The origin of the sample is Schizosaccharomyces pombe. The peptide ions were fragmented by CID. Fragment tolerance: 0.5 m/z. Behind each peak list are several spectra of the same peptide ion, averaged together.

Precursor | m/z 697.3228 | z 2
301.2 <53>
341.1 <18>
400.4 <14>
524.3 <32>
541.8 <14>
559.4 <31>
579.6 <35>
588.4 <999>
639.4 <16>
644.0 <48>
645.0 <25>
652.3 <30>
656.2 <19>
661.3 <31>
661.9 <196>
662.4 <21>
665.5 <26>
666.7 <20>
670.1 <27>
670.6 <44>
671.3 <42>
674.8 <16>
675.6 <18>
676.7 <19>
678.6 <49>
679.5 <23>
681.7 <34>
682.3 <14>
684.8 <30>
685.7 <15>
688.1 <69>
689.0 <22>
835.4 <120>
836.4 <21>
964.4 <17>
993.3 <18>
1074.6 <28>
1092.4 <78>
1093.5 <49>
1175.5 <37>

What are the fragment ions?
y4 at 524.3; y7 at 835.4; y10 at 1175.5; y10(2+) at 588.4; y11(2+) at 661.9; b5 at 559.4; y7 M+1 at 836.4

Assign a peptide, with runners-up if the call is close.
AFPNEPVDYEGR
Match probability: 0.99